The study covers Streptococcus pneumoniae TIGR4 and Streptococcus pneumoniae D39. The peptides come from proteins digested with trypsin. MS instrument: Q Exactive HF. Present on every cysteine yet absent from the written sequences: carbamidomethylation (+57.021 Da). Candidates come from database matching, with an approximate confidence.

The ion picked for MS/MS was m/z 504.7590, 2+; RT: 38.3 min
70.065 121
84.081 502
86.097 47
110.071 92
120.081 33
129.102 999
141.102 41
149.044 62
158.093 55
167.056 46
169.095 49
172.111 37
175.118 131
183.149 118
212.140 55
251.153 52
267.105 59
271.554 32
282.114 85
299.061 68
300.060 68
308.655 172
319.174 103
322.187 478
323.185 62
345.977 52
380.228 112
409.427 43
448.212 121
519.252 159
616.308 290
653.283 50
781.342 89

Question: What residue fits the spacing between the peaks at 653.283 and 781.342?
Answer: For a gap of 128.059, the match is glutamine (Q), with residue mass 128.059.

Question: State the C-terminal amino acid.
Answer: Arginine, symbol R.

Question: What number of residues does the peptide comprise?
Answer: Residues: 8.

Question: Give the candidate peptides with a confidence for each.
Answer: KVQESDFR
Match probability: 99%

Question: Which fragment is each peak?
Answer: 84.081 = Imm-K-NH3, 322.187 = y2, 175.118 = y1, 781.342 = y6, 158.093 = y1-NH3, 653.283 = y5, 120.081 = Imm-F
Likely interfering peptide: M[+15.9949]KLHELKPAEGSR (3+, m/z 504.60): 319.174 = y3, 448.212 = y4, 519.252 = y5, 616.308 = y6